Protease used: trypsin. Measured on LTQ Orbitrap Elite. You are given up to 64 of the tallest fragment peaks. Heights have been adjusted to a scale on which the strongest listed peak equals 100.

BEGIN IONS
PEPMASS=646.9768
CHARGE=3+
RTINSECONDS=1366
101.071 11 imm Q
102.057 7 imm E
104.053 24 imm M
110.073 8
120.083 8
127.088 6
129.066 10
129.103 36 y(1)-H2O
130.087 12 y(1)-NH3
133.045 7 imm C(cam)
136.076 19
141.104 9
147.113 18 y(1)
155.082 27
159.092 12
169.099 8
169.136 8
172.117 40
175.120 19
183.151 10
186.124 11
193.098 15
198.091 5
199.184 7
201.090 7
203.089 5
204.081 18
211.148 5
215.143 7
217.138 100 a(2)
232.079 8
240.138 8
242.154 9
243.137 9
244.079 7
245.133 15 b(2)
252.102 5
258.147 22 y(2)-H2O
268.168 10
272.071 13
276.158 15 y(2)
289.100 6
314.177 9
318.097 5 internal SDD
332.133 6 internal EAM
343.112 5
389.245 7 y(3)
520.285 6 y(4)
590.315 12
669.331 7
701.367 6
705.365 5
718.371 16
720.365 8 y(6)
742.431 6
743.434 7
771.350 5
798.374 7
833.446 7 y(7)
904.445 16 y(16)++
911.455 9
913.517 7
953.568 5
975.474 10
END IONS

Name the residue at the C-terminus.
Lysine, i.e. K.

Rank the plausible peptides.
MLQC[+57.0215]ASDDGKLEAMLEK (99%)

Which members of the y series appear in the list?
y1, y2, y3, y4, y6, y7 and y16.

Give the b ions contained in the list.
b2.

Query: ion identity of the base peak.
The peak at m/z 217.138 comes from a(2), that is, the first 2 residues (ML), charge 1+, minus CO.